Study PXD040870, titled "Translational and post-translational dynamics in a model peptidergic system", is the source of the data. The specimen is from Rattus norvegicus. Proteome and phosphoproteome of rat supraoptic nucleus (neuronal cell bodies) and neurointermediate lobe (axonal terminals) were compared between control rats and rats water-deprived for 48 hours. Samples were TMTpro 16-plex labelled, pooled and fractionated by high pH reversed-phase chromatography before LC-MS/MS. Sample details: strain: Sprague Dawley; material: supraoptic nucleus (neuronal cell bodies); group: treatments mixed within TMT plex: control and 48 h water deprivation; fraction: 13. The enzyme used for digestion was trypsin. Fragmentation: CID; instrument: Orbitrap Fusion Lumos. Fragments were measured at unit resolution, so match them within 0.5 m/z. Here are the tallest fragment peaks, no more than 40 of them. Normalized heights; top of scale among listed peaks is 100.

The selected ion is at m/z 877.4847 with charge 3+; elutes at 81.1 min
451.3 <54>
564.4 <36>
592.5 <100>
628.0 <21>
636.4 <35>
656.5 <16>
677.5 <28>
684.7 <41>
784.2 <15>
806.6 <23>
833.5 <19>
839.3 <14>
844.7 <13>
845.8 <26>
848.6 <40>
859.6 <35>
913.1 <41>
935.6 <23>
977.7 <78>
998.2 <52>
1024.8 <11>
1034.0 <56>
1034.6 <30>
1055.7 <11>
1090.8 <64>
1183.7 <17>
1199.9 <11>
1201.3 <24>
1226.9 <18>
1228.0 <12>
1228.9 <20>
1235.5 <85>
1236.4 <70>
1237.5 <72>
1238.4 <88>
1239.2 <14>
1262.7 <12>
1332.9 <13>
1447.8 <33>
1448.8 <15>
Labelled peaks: 592.5: b5^2; 977.7: b13^2; 1090.8: b15^2; 1034.0: b14^2; 451.3: y1; 998.2: y13^2; 913.1: b12^2; 684.7: b8^2; 848.6: b11^2; 564.4: y2; 636.4: b3; 1447.8: y11; 677.5: y3; 806.6: y4; 935.6: y5; 628.0: b6^2; 1183.7: b5; 656.5: b7^2; 784.2: b10^2; 1448.8: y11 iso1; 1262.7: y8; 1055.7: y14^2
Sequence: [+304.2071]-SEDK[+304.2071]DAGGPTEEELLK[+304.2071]
Est. probability: 0.99
PTMs: a TMTpro tag on the N-terminus, a TMTpro tag on K4 and a TMTpro tag on K16 | Mass error: +2.1 ppm | Bonds covered: 12 of 15 | Source protein: Potassium channel tetramerization domain containing 3 (Kctd3, D3ZNX0) | Location: 580-595 | Protein's organism: Rattus norvegicus | Neutral mass: 2629.432 Da | Residues whose order the peaks leave open: S1-E2, K4-D5, P9-T10